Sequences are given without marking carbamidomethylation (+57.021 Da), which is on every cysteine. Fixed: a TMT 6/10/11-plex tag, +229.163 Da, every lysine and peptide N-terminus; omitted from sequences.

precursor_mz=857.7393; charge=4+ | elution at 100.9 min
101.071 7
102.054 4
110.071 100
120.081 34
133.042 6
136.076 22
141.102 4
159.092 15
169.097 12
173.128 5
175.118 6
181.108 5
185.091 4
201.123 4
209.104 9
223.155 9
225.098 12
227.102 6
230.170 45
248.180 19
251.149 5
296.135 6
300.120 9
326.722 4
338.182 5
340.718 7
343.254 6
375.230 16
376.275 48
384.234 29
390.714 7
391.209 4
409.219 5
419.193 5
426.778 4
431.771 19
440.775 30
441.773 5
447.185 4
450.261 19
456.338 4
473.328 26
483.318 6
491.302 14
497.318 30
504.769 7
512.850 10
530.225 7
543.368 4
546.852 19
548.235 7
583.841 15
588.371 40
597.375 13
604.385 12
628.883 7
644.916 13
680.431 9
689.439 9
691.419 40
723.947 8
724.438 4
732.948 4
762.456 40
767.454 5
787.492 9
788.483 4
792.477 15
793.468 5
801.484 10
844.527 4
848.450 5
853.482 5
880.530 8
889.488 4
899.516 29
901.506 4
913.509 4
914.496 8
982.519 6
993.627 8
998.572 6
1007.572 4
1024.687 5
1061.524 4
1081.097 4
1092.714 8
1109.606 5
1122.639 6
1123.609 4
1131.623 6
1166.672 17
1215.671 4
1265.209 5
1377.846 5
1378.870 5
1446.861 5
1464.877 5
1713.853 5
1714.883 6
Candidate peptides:
1. LLSHSLLVTLASHLPSDFTPAVHASLDK (confidence 0.99)
Precursor error: +0.0 ppm; Cleavages seen: 22 of 27; Residues whose order the peaks leave open: L10-A11, L14-D17, P20-A21
Identified fragments: 376.275 [y1], 491.302 [y2], 604.385 [y3], 691.419 [y4], 762.456 [y5], 899.516 [y6], 450.261 [y6^2], 998.572 [y7], 1166.672 [y9], 583.841 [y9^2], 982.519 [y16^2], 343.254 [b1], 456.338 [b2], 543.368 [b3], 680.431 [b4], 340.718 [b4^2], 767.454 [b5], 384.234 [b5^2], 880.530 [b6], 440.775 [b6^2], 993.627 [b7], 497.318 [b7^2], 1092.714 [b8], 546.852 [b8^2], 597.375 [b9^2], 1377.846 [b11], 689.439 [b11^2], 1464.877 [b12], 732.948 [b12^2], 801.484 [b13^2], 1007.572 [b17^2], 1081.097 [b18^2], 1131.623 [b19^2], 1215.671 [b21^2], 1265.209 [b22^2], 889.488 [b23^3], 848.450 [y14-18^2], 1109.606 [y19-17^2], 375.230 [b5-18^2], 431.771 [b6-18^2], 588.371 [b9-18^2], 644.916 [b10-18^2], 1446.861 [b12-18], 723.947 [b12-18^2], 792.477 [b13-18^2], 1122.639 [b19-18^2], 853.482 [precursor-17^4], 141.102 [int. PA-28], 169.097 [int. PA], 173.128 [int. LS-28], 181.108 [int. HA-28], 185.091 [int. PS], 201.123 [int. LS], 209.104 [int. HA], 223.155 [int. HL-28], 225.098 [int. SH], 251.149 [int. HL], 296.135 [int. ASH], 300.120 [int. PSD], 338.182 [int. LSH], 409.219 [int. LASH], 447.185 [int. PSDF], 548.235 [int. PSDFT], 110.071 [imm H], 120.081 [imm F], 230.170 [tag ion]

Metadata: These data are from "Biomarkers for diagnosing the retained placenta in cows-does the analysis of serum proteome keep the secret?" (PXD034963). Sample from Bos taurus. Serum proteins (35 µg) reduced with DTT, alkylated with iodoacetamide, acetone-precipitated, trypsin-digested, TMT sixplex labelled with pooled internal standard; nanoLC on C18 50 cm column, 120 min gradient, Q Exactive DDA. Protein cleavage by trypsin. Instrument: Q Exactive.